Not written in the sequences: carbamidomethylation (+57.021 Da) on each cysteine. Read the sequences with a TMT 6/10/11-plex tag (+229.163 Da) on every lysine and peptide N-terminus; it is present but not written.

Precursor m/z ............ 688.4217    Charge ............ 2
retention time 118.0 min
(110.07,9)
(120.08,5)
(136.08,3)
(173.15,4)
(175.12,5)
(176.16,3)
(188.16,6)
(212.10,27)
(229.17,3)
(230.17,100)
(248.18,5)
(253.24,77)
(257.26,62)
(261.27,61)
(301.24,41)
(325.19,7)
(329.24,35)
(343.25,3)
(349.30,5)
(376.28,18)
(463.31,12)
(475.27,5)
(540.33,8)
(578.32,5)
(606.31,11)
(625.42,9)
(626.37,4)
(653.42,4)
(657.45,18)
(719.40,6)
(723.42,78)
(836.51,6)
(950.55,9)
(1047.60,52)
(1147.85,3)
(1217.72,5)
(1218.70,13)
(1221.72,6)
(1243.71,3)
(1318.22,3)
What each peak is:
y1 +K: 376.28
y2 +S: 463.31
y3 +Y: 626.37
y4 +P: 723.42
y5 +L: 836.51
y6 +N: 950.55
y7 +P: 1047.60
b1 +V: 329.24
b3 +PN: 540.33
b4 +L: 653.42
a1: 301.24
a4: 625.42
int PNL: 325.19
imm Y: 136.08
whole tag: 230.17
Candidate peptides:
1. VPNLPYSK - 0.99
Modifications: only the fixed ones
Calculated monoisotopic mass: 1374.8277 Da
Precursor error: +0.8 ppm
Explained intensity: 52%
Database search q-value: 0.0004
Neutral mass: 1374.829 Da

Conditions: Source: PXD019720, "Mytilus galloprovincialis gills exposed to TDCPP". The sample analysed here came from Mytilus galloprovincialis. Experimental condition: run type: fraction series; material: gills; mixed conditions: control, solvent control (acetone) and TDCPP 10 µg/L at 7 and 28 days; extract: high pH reversed-phase peptide fraction; fraction: fraction 7. The digesting enzyme was trypsin. The mass spectrometer was LTQ Orbitrap Elite.